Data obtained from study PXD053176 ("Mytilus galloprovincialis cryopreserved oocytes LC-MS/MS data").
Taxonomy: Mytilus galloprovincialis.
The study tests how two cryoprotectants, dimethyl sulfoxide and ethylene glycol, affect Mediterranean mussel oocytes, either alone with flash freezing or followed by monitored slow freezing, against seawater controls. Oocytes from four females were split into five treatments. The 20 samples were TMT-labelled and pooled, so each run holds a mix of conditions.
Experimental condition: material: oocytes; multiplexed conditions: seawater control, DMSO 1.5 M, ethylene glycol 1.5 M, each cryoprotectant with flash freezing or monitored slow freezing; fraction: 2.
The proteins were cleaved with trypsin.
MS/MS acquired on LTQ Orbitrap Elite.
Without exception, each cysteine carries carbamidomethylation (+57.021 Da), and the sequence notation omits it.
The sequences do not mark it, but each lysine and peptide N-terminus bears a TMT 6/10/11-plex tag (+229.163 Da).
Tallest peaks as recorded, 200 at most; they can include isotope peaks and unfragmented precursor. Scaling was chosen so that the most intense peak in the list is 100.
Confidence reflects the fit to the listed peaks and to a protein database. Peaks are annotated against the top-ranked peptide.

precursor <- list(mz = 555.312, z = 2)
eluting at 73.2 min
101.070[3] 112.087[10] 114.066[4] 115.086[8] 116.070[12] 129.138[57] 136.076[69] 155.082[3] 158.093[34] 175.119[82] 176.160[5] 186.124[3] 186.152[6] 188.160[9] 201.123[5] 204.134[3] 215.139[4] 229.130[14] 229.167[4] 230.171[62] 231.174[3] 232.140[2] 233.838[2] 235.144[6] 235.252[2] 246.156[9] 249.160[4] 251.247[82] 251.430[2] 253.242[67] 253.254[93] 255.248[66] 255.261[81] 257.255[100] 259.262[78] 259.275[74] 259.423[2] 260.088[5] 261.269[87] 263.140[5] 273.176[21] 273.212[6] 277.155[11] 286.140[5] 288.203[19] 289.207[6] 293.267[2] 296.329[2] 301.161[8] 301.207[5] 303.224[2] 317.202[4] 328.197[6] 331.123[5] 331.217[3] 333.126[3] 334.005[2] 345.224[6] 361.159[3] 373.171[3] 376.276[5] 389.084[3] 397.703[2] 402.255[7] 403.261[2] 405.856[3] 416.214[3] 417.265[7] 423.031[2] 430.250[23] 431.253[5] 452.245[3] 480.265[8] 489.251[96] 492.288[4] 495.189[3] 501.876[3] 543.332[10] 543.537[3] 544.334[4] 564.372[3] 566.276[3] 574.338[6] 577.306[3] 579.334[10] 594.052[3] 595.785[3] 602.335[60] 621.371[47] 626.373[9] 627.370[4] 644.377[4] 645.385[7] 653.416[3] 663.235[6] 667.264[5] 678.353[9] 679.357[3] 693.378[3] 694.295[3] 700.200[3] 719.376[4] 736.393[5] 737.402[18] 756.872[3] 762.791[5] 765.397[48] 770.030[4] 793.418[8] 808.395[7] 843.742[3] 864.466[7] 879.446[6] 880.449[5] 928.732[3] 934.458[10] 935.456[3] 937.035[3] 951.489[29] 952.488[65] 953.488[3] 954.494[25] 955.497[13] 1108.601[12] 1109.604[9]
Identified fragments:
  175.119 y1 +R
  246.156 y2 +A
  345.224 y3 +V
  621.371 y5 +IY
  736.393 y6 +D
  793.418 y7 +G
  317.202 b1 +S
  489.251 b3 +GD
  602.335 b4 +I
  765.397 b5 +Y
  864.466 b6 +V
  158.093 y1-NH3
  229.130 y2-NH3
  328.197 y3-NH3
  719.376 y6-NH3
  574.338 a4
  737.402 a5
  286.140 int GDI
  112.087 imm R-NH3
  136.076 imm Y
  230.171 whole tag
  129.138 tag reporter
  231.174 whole tag 13C
Suggested sequence: SGDIYVAR
Confidence in the match: confident, 99%
Chemical formula: C46[13C]4H81N12[15N]O15; Monoisotopic mass: 1108.6080 Da; Backbone bonds with an ion: 7 of 7; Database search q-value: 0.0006